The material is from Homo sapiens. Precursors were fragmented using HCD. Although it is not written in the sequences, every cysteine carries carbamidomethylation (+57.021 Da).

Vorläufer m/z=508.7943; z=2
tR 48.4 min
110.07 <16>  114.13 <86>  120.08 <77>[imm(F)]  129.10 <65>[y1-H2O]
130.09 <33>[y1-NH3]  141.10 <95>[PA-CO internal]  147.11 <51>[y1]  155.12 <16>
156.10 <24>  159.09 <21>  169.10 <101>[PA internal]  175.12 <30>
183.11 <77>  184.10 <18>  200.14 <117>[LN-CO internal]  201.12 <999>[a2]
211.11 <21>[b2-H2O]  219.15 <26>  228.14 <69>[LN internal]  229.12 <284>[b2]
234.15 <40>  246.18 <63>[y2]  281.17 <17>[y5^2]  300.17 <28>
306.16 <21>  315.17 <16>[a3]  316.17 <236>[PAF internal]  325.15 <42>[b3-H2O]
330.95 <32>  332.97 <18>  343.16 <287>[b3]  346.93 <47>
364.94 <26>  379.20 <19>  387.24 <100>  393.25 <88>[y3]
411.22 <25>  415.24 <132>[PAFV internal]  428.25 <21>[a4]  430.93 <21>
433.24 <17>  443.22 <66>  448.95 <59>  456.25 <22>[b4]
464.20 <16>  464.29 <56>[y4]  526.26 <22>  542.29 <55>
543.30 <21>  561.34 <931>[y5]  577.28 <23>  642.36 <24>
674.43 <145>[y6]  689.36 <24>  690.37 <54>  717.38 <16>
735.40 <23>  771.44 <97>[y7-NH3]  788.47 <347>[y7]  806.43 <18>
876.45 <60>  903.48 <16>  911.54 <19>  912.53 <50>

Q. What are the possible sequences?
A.
1. DLNIPAFVK - 0.99

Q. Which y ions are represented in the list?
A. y1, y2, y3, y4, y5, y6 and y7.